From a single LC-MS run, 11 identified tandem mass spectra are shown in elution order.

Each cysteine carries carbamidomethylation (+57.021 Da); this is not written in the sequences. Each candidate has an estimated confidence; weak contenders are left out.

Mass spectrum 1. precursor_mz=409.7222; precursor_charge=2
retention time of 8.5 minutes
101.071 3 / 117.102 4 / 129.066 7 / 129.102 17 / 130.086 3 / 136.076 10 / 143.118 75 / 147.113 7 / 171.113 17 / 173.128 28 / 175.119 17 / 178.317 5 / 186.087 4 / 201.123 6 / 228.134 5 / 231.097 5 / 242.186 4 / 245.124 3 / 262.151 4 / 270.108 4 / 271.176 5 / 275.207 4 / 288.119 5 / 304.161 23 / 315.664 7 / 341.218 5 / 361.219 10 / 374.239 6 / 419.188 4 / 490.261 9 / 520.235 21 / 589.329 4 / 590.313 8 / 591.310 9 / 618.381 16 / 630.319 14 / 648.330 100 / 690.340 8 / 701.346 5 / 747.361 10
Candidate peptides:
  AVGTEVSR (99%)
Mods: none | Backbone bonds with an ion: 6 of 7 | Order not fixed by the main ion series: A1-V2
Explained peaks: [(175.119, "y(1) +R"), (262.151, "y(2) +S"), (361.219, "y(3) +V"), (490.261, "y(4) +E"), (591.310, "y(5) +T"), (648.330, "y(6) +G"), (171.113, "b(2) +AV"), (228.134, "b(3) +G"), (245.124, "y(2)-NH3"), (630.319, "y(6)-H2O"), (315.664, "y(6)-H2O(2+)"), (143.118, "a(2)"), (231.097, "internal-TE"), (270.108, "internal-GTE-H2O"), (288.119, "internal-GTE")]

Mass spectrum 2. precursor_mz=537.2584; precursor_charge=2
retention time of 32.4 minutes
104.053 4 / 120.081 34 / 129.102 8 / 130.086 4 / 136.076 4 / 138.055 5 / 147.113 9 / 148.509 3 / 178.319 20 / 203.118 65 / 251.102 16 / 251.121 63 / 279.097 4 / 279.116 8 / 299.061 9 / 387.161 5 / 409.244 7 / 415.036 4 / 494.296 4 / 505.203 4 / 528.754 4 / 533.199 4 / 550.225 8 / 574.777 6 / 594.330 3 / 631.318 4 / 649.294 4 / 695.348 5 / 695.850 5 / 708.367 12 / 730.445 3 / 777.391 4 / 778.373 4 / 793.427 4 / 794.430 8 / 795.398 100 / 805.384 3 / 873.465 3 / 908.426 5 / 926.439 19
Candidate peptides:
  FMSGNQYVK (99%)
Mods: none | Backbone bonds with an ion: 5 of 8 | Order not fixed by the main ion series: G4-Q6, Y7-V8
Explained peaks: [(147.113, "y(1) +K"), (409.244, "y(3) +YV"), (708.367, "y(6) +GNQ"), (795.398, "y(7) +S"), (926.439, "y(8) +M"), (279.116, "b(2) +FM"), (129.102, "y(1)-H2O"), (130.086, "y(1)-NH3"), (777.391, "y(7)-H2O"), (778.373, "y(7)-NH3"), (908.426, "y(8)-H2O"), (251.121, "a(2)"), (387.161, "internal-SGNQ"), (104.053, "immonium M"), (120.081, "immonium F"), (136.076, "immonium Y")]

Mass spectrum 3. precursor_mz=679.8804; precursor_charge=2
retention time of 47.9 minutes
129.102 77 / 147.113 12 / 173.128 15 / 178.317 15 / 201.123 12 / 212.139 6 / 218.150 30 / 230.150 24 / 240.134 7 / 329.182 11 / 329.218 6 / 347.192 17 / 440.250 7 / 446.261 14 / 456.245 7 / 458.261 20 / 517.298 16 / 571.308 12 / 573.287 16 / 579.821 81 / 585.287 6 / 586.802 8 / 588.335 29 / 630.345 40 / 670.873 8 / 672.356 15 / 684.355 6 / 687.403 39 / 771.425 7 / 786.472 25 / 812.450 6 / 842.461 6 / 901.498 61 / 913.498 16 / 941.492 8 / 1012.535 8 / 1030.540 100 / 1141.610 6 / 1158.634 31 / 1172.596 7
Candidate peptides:
  VTKEDVVAAVEAK (99%)
Mods: none | Backbone bonds with an ion: 12 of 12 | Order not fixed by the main ion series: none
Explained peaks: [(147.113, "y(1) +K"), (218.150, "y(2) +A"), (347.192, "y(3) +E"), (446.261, "y(4) +V"), (517.298, "y(5) +A"), (588.335, "y(6) +A"), (687.403, "y(7) +V"), (786.472, "y(8) +V"), (901.498, "y(9) +D"), (1030.540, "y(10) +E"), (1158.634, "y(11) +K"), (579.821, "y(11)(2+)"), (630.345, "y(12)(2+) +T"), (201.123, "b(2) +VT"), (329.218, "b(3) +K"), (458.261, "b(4) +E"), (573.287, "b(5) +D"), (672.356, "b(6) +V"), (771.425, "b(7) +V"), (842.461, "b(8) +A"), (913.498, "b(9) +A"), (1141.610, "b(11) +VE"), (571.308, "b(11)(2+)"), (129.102, "y(1)-H2O"), (329.182, "y(3)-H2O"), (1012.535, "y(10)-H2O"), (440.250, "b(4)-H2O"), (173.128, "a(2)"), (670.873, "precursor-H2O(2+)"), (212.139, "internal-TK-H2O"), (230.150, "internal-TK")]

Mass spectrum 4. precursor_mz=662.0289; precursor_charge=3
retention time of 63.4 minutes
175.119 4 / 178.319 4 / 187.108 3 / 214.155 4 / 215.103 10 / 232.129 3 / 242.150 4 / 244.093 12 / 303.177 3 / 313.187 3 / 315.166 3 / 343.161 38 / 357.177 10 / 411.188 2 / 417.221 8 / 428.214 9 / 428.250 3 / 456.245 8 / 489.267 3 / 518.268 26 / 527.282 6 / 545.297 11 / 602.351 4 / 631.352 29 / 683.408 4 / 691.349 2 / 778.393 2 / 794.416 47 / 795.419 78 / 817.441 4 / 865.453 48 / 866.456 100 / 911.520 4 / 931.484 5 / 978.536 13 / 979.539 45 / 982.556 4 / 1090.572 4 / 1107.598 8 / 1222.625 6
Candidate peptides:
  KVVVEQLDAANSQIDQVK (90%)
Mods: none | Backbone bonds with an ion: 7 of 17 | Order not fixed by the main ion series: K1-Q6, L7-D8, S12-Q13, D15-K18
Explained peaks: [(489.267, "y(4)"), (602.351, "y(5) +I"), (817.441, "y(7) +SQ"), (931.484, "y(8) +N"), (683.408, "b(6)"), (911.520, "b(8) +LD"), (982.556, "b(9) +A")]
Likely also present: VDQLAYLTNQR, 2+, precursor 660.85. Ions: y(1) 175.119, b(2) 215.103, y(2) 303.177, b(3) 343.161, y(3) 417.221, b(4) 456.245, y(4) 518.268, b(5) 527.282, y(5) 631.352, y(6) 794.416, y(7) 865.453, y(8) 978.536

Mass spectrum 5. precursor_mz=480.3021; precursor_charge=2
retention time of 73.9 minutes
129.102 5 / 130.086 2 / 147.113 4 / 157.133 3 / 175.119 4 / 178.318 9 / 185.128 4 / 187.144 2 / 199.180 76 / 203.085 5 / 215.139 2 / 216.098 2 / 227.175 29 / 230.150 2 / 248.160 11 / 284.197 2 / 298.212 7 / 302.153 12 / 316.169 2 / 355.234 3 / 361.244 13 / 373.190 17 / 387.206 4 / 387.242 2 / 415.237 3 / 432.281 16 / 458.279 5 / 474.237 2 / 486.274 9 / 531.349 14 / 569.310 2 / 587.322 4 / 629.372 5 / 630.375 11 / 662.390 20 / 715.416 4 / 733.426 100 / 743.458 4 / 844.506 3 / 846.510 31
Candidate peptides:
  ILAMVALTK (99%)
Mods: none | Backbone bonds with an ion: 8 of 8 | Order not fixed by the main ion series: none
Explained peaks: [(147.113, "y(1) +K"), (248.160, "y(2) +T"), (361.244, "y(3) +L"), (432.281, "y(4) +A"), (531.349, "y(5) +V"), (662.390, "y(6) +M"), (733.426, "y(7) +A"), (846.510, "y(8) +L"), (227.175, "b(2) +IL"), (298.212, "b(3) +A"), (129.102, "y(1)-H2O"), (130.086, "y(1)-NH3"), (230.150, "y(2)-H2O"), (715.416, "y(7)-H2O"), (199.180, "a(2)"), (157.133, "internal-LA-CO"), (185.128, "internal-LA"), (187.144, "internal-LT-CO"), (203.085, "internal-AM"), (215.139, "internal-LT"), (284.197, "internal-VAL"), (302.153, "internal-AMV"), (316.169, "internal-LAM"), (373.190, "internal-AMVA"), (415.237, "internal-LAMV")]

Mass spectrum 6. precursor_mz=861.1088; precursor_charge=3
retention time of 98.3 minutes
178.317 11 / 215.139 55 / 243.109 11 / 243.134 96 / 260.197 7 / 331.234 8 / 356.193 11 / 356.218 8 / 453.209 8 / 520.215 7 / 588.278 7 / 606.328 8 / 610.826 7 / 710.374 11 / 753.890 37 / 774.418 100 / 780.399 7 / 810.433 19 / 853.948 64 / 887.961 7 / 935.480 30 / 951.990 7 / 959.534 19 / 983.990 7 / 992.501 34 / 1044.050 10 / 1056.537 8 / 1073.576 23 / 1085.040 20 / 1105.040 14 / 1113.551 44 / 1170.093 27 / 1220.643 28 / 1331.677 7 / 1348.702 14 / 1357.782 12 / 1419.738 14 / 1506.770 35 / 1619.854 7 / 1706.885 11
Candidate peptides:
  IELGGQNYSISAQFNGKPASGMAIK (99%)
Mods: none | Backbone bonds with an ion: 18 of 24 | Order not fixed by the main ion series: I1-E2, G16-K17, P18-A19, S20-M22, I24-K25
Explained peaks: [(260.197, "y(2) +IK"), (331.234, "y(3) +A"), (606.328, "y(6) +SGM"), (774.418, "y(8) +PA"), (959.534, "y(10) +GK"), (1073.576, "y(11) +N"), (1220.643, "y(12) +F"), (610.826, "y(12)(2+)"), (1348.702, "y(13) +Q"), (1419.738, "y(14) +A"), (710.374, "y(14)(2+)"), (1506.770, "y(15) +S"), (753.890, "y(15)(2+)"), (1619.854, "y(16) +I"), (810.433, "y(16)(2+)"), (1706.885, "y(17) +S"), (853.948, "y(17)(2+)"), (935.480, "y(18)(2+) +Y"), (992.501, "y(19)(2+) +N"), (1056.537, "y(20)(2+) +Q"), (1085.040, "y(21)(2+) +G"), (1113.551, "y(22)(2+) +G"), (1170.093, "y(23)(2+) +L"), (780.399, "y(23)(3+)"), (243.134, "b(2) +IE"), (356.218, "b(3) +L"), (1331.677, "y(13)-NH3"), (983.990, "y(19)-NH3(2+)"), (1105.040, "y(22)-NH3(2+)"), (215.139, "a(2)"), (243.109, "internal-QN"), (356.193, "internal-LGGQ")]

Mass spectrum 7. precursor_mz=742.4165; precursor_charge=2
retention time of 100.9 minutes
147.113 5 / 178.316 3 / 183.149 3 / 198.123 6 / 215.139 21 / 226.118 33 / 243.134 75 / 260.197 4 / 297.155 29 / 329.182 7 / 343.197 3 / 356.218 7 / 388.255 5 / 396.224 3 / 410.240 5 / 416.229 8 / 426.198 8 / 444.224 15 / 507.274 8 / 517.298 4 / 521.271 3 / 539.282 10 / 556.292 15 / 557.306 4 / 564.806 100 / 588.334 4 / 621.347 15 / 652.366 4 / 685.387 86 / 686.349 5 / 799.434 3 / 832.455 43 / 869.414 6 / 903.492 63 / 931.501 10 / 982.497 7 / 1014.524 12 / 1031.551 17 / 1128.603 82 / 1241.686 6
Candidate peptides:
  LELPQAFPAEQIK (90%)
Mods: none | Backbone bonds with an ion: 11 of 12 | Order not fixed by the main ion series: L1-E2
Explained peaks: [(147.113, "y(1) +K"), (260.197, "y(2) +I"), (388.255, "y(3) +Q"), (517.298, "y(4) +E"), (588.334, "y(5) +A"), (685.387, "y(6) +P"), (343.197, "y(6)(2+)"), (832.455, "y(7) +F"), (903.492, "y(8) +A"), (1031.551, "y(9) +Q"), (1128.603, "y(10) +P"), (564.806, "y(10)(2+)"), (1241.686, "y(11) +L"), (621.347, "y(11)(2+)"), (243.134, "b(2) +LE"), (356.218, "b(3) +L"), (652.366, "b(6) +PQA"), (799.434, "b(7) +F"), (1014.524, "y(9)-NH3"), (507.274, "y(9)-H2O(2+)"), (556.292, "y(10)-NH3(2+)"), (215.139, "a(2)"), (198.123, "internal-PQ-CO"), (226.118, "internal-PQ"), (297.155, "internal-PQA"), (410.240, "internal-LPQA"), (426.198, "internal-PAEQ"), (444.224, "internal-PQAF"), (539.282, "internal-PAEQI")]

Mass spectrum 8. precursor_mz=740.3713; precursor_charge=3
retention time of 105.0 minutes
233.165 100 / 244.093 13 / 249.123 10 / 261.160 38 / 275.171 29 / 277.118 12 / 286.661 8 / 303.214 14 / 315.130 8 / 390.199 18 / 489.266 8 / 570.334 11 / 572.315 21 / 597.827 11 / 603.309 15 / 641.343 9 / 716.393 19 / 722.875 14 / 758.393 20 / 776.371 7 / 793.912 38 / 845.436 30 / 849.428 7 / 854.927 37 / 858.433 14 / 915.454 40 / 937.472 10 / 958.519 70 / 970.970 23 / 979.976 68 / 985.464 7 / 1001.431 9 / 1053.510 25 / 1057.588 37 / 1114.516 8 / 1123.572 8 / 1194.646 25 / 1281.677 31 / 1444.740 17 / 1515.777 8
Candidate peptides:
  LFENEAAYSHVIELNVDGAK (99%)
Mods: none | Backbone bonds with an ion: 17 of 19 | Order not fixed by the main ion series: G18-K20
Explained peaks: [(275.171, "y(3) +GAK"), (489.266, "y(5) +VD"), (603.309, "y(6) +N"), (716.393, "y(7) +L"), (845.436, "y(8) +E"), (958.519, "y(9) +I"), (1057.588, "y(10) +V"), (1194.646, "y(11) +H"), (597.827, "y(11)(2+)"), (1281.677, "y(12) +S"), (641.343, "y(12)(2+)"), (1444.740, "y(13) +Y"), (722.875, "y(13)(2+)"), (1515.777, "y(14) +A"), (758.393, "y(14)(2+)"), (793.912, "y(15)(2+) +A"), (858.433, "y(16)(2+) +E"), (979.976, "y(18)(2+) +EN"), (1053.510, "y(19)(2+) +F"), (261.160, "b(2) +LF"), (390.199, "b(3) +E"), (915.454, "b(16)(2+)"), (849.428, "y(16)-H2O(2+)"), (970.970, "y(18)-H2O(2+)"), (233.165, "a(2)"), (244.093, "internal-EN"), (249.123, "internal-FE-CO"), (277.118, "internal-FE"), (315.130, "internal-NEA")]

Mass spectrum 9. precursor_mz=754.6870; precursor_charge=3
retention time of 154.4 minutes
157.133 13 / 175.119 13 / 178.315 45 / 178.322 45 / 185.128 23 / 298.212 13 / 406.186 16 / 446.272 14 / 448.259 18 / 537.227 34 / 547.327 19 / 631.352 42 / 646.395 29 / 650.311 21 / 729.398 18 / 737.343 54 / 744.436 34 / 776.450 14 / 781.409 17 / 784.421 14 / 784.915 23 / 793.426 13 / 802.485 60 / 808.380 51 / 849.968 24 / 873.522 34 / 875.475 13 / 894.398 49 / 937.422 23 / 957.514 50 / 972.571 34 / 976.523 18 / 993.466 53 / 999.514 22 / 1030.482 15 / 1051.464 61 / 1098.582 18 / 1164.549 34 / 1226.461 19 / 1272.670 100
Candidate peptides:
  NASSINYDMDDYAGVVVGMLK (90%)
Mods: none | Backbone bonds with an ion: 6 of 20 | Order not fixed by the main ion series: N1-D11, G14-V15, G18-K21
Explained peaks: [(448.259, "y(4)"), (547.327, "y(5) +V"), (646.395, "y(6) +V"), (802.485, "y(8) +GV"), (873.522, "y(9) +A"), (1226.461, "b(11)")]

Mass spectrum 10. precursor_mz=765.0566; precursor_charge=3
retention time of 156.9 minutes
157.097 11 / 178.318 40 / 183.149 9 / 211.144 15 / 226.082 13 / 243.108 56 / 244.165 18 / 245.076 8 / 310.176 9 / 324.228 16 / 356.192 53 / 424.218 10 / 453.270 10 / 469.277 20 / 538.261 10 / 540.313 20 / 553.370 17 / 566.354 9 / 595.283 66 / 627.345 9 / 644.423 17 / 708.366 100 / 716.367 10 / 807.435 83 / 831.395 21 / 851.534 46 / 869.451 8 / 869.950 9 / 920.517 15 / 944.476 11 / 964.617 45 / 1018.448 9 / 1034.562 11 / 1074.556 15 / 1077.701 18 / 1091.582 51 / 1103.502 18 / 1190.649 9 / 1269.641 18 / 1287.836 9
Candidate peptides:
  NQLLASMTDEVGNLVLGNNYK (99%)
Mods: none | Backbone bonds with an ion: 15 of 20 | Order not fixed by the main ion series: N1-Q2, M7-E10, Y20-K21
Explained peaks: [(310.176, "y(2) +YK"), (424.218, "y(3) +N"), (538.261, "y(4) +N"), (595.283, "y(5) +G"), (708.366, "y(6) +L"), (807.435, "y(7) +V"), (920.517, "y(8) +L"), (1034.562, "y(9) +N"), (1091.582, "y(10) +G"), (1190.649, "y(11) +V"), (243.108, "b(2) +NQ"), (356.192, "b(3) +L"), (469.277, "b(4) +L"), (540.313, "b(5) +A"), (627.345, "b(6) +S"), (1103.502, "b(10)"), (1074.556, "y(10)-NH3"), (226.082, "b(2)-NH3"), (157.097, "internal-VG"), (245.076, "internal-DE")]
Likely also present: ELPLILGQLPVLPK, 2+, precursor 765.49. Ions: y(2) 244.165, b(4) 453.270, y(5) 553.370, b(5) 566.354, y(8) 851.534, y(9) 964.617, y(10) 1077.701, y(12) 1287.836

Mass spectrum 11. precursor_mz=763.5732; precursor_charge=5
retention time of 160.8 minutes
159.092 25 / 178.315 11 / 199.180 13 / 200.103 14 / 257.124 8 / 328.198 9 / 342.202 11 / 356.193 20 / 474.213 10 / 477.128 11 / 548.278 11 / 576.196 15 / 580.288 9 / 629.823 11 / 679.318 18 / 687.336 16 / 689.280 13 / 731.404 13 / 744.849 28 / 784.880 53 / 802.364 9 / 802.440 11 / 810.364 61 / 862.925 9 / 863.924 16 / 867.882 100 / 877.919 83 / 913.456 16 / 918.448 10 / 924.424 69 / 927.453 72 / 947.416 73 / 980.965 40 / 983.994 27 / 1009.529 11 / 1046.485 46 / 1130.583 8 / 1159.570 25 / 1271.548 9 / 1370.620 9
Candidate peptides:
  AQGVKPLGEEGKGDSDWVLLDMDDVIVHMMTSNAR (99%)
Mods: none | Backbone bonds with an ion: 18 of 34 | Order not fixed by the main ion series: A1-Q2, K5-E10, G11-D16, D21-M22, T31-R35
Explained peaks: [(548.278, "y(5)"), (679.318, "y(6) +M"), (810.364, "y(7) +M"), (947.416, "y(8) +H"), (474.213, "y(8)(2+)"), (1046.485, "y(9) +V"), (1159.570, "y(10) +I"), (580.288, "y(10)(2+)"), (629.823, "y(11)(2+) +V"), (687.336, "y(12)(2+) +D"), (744.849, "y(13)(2+) +D"), (867.882, "y(15)(2+) +DM"), (924.424, "y(16)(2+) +L"), (980.965, "y(17)(2+) +L"), (200.103, "b(2) +AQ"), (257.124, "b(3) +G"), (356.193, "b(4) +V"), (1009.529, "b(10)"), (784.880, "b(16)(2+)"), (877.919, "b(17)(2+) +W"), (927.453, "b(18)(2+) +V"), (983.994, "b(19)(2+) +L"), (918.448, "b(18)-H2O(2+)"), (328.198, "a(4)"), (342.202, "internal-LLD"), (477.128, "internal-DMDD"), (159.092, "immonium W")]

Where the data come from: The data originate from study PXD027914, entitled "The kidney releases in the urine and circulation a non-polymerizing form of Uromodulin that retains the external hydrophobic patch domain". The proteins underwent trypsin digestion. MS/MS fragmentation: HCD.